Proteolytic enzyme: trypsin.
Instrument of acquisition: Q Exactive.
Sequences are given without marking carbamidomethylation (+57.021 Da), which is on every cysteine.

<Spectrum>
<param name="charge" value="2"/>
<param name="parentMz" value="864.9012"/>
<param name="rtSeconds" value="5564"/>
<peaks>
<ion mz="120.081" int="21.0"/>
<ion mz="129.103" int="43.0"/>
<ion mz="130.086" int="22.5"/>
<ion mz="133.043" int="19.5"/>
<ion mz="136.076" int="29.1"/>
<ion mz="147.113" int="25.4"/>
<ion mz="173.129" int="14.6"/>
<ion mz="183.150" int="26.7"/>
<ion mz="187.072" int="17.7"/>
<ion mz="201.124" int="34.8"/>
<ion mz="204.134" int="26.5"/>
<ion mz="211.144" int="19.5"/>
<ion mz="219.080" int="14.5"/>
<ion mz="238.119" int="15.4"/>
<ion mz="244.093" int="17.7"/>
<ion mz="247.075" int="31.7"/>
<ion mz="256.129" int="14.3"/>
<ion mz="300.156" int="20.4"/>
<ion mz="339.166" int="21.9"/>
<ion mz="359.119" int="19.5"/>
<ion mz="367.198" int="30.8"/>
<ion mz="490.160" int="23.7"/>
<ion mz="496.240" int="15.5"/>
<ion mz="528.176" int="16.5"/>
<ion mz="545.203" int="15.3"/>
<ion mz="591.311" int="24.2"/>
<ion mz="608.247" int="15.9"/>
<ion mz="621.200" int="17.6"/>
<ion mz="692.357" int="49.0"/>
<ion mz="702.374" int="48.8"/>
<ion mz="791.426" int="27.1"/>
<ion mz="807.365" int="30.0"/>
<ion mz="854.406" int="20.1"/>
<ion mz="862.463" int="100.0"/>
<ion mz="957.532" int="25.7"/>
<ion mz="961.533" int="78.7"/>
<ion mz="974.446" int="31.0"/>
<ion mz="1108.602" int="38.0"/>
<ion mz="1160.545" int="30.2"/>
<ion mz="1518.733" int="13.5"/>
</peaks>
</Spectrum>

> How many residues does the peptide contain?
The peptide is 16 residues long.

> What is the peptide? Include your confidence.
- MDENMFVAVTSTNAAK - 99%

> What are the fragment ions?
862.463  y_9
961.533  y_10
692.357  y_7
129.103  y_1-H2O
1108.602  y_11
201.124  y_2-NH3
247.075  b_2
791.426  y_8
147.113  y_1
591.311  y_6
490.160  b_4
130.086  y_1-NH3
120.081  immonium F
359.119  DEN internal
244.093  EN internal
621.200  b_5
219.080  a_2

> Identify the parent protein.
Dihydropyrimidinase like 3 (dpysl3, A0A8C4HKY2), residues 484 to 499.